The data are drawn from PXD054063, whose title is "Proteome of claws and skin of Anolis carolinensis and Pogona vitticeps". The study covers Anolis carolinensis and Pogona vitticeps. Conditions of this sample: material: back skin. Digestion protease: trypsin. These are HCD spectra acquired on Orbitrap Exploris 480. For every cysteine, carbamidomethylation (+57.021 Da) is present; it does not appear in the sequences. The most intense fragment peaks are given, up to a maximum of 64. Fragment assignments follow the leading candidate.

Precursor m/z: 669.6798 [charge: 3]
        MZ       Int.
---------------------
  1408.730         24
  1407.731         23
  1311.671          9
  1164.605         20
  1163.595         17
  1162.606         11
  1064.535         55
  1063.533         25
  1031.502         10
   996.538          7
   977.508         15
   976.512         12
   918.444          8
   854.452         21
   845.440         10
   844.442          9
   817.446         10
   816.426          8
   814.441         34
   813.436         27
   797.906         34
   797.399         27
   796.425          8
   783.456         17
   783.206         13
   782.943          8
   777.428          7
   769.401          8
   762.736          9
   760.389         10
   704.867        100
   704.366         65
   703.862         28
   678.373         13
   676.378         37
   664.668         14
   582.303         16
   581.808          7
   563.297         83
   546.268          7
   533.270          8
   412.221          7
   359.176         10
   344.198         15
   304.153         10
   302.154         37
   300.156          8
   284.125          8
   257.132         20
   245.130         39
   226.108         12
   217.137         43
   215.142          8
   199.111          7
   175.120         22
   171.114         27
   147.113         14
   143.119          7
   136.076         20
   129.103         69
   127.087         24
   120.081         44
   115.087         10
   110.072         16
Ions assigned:
110.072  imm(H)
120.081  imm(F)
136.076  imm(Y)
143.119  a2
171.114  b2
175.120  y1
284.125  internal-GEP
300.156  internal-LGE
302.154  b3
344.198  internal-PFV
359.176  internal-GMLG
546.268  y4-NH3
563.297  y4
581.808  y9^2
676.378  y5
703.862  y11^2
796.425  y6-NH3
813.436  y6
844.442  y14-H2O^2
976.512  y7
1063.533  y8
1162.606  y9
Putative peptide: LGMLGEPFVSYHLPYQR
Estimated probability: 99%
Modified residues: none; Formula: C94H139N23O24S; Precursor mass error: +4.6 ppm; Cleavages seen: 10 of 16; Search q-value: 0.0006; Precursor neutral mass: 2006.018 Da; Order not shown by the fragments: L1-G2, L4-E6, P7-F8, P14-Q16